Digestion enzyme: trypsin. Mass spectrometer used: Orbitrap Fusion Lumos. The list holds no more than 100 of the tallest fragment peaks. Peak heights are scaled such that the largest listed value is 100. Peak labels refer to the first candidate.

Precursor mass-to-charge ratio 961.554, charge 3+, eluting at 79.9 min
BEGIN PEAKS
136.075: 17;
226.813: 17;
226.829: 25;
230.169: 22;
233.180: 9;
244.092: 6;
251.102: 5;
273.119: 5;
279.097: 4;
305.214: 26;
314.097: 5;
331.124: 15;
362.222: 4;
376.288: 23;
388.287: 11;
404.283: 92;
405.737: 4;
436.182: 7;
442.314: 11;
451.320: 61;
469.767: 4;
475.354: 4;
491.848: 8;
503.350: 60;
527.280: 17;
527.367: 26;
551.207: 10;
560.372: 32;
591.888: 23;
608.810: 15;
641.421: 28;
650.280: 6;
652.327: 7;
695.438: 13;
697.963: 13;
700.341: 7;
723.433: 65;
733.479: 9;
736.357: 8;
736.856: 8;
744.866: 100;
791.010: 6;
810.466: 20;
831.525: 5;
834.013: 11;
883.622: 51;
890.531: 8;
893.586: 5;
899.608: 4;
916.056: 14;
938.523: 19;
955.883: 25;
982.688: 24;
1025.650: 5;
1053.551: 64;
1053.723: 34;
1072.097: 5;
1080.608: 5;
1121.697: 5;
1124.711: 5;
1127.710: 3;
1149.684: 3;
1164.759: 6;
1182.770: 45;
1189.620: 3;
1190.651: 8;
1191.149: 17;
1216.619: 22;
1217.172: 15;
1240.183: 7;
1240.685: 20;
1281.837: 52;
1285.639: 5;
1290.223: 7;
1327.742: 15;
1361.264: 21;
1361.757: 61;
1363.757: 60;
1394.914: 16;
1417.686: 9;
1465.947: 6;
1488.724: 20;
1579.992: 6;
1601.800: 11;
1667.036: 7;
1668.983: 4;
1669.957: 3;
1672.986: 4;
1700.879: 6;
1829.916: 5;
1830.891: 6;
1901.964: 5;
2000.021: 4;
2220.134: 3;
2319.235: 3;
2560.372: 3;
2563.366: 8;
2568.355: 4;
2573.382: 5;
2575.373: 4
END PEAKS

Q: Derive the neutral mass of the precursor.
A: 2881.640 Da, the result of (m/z minus 1.00728) times 3.

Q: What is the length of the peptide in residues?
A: A total of 18 residues.

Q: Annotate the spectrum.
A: 451.320 (y1 +K[+304.2071]); 883.622 (y2 +K[+304.2071]); 442.314 (y2²⁺); 982.688 (y3 +V); 491.848 (y3²⁺); 1053.723 (y4 +A); 527.367 (y4²⁺); 1182.770 (y5 +E); 591.888 (y5²⁺); 1281.837 (y6 +V); 641.421 (y6²⁺); 1394.914 (y7 +I); 697.963 (y7²⁺); 1465.947 (y8 +A); 733.479 (y8²⁺); 1579.992 (y9 +N); 1667.036 (y10 +S); 834.013 (y10²⁺); 1080.608 (y14²⁺); 1190.651 (y16²⁺ +GY); 1240.183 (y17²⁺ +V); 404.283 (b1 +[+304.2071]-V); 503.350 (b2 +V); 560.372 (b3 +G); 723.433 (b4 +Y); 810.466 (b5 +S); 938.523 (b6 +Q); 1053.551 (b7 +D); 1216.619 (b8 +Y); 1417.686 (b10 +SN); 1488.724 (b11 +A); 1601.800 (b12 +I); 1700.879 (b13 +V); 1829.916 (b14 +E); 2000.021 (b16 +AV); 1164.759 (y5-H2O); 1072.097 (y14-NH3²⁺); 1285.639 (b9-H2O); 376.288 (a1); 475.354 (a2); 695.438 (a4); 955.883 (precursor-NH3³⁺); 244.092 (int QD); 251.102 (int YS); 273.119 (int SNA); 279.097 (int DY); 331.124 (int SQD); 436.182 (int GYSQ); 136.075 (immonium Y); 305.214 (tag ion); 1191.149 (y16²⁺ iso1)

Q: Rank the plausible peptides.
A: [+304.2071]-VVGYSQDYSNAIVEAVK[+304.2071]K[+304.2071] - almost certain

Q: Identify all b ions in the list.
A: b1, b2, b3, b4, b5, b6, b7, b8, b10, b11, b12, b13, b14 and b16.

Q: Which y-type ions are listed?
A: y1, y2, y3, y4, y5, y6, y7, y8, y9, y10, y14, y16 and y17.